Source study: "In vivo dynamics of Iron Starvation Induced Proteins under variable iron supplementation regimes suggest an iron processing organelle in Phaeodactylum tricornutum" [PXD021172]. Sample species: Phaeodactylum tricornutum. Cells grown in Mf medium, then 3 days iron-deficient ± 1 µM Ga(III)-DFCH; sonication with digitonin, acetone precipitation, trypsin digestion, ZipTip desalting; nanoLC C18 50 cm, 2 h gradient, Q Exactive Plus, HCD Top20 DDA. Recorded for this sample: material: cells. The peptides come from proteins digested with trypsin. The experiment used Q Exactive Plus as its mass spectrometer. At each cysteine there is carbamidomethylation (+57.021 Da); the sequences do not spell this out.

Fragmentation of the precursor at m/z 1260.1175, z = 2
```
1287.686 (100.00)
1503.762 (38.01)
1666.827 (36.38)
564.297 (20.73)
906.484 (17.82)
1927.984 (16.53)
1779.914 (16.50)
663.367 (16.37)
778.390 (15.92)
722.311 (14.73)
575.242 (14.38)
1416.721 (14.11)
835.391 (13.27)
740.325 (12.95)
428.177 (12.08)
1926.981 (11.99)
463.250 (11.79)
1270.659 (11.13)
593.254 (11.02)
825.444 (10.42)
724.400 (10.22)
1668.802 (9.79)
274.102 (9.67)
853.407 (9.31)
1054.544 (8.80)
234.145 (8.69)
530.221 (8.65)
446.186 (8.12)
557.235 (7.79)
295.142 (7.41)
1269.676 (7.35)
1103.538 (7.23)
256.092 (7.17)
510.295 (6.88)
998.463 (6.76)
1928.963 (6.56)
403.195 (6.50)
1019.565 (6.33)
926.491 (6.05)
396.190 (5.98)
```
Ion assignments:
* 234.15 = y2 +SK
* 463.25 = y4 +TQ
* 564.30 = y5 +T
* 663.37 = y6 +V
* 778.39 = y7 +D
* 906.48 = y8 +K
* 1019.57 = y9 +I
* 1287.69 = y12 +PGN
* 1416.72 = y13 +E
* 1503.76 = y14 +S
* 1666.83 = y15 +Y
* 1779.91 = y16 +L
* 1926.98 = y17 +F
* 274.10 = b3 +GDT
* 446.19 = b5 +AT
* 593.25 = b6 +F
* 740.33 = b7 +F
* 853.41 = b8 +L
* 1269.68 = y12-H2O
* 1270.66 = y12-NH3
* 256.09 = b3-H2O
* 428.18 = b5-H2O
* 575.24 = b6-H2O
* 722.31 = b7-H2O
* 835.39 = b8-H2O
* 998.46 = b9-H2O
* 295.14 = internal FF
* 396.19 = internal TFF
* 1927.98 = y17 iso1
ID: GDTATFFLYSEPGNIKDVTTQSK, 99%
PTMs: none
Molecular formula: C112H171N27O39
Monoisotopic mass: 2518.2227 Da
Mass error: -0.9 ppm
Bond coverage: 15 of 22
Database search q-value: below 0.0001
Organism: Phaeodactylum tricornutum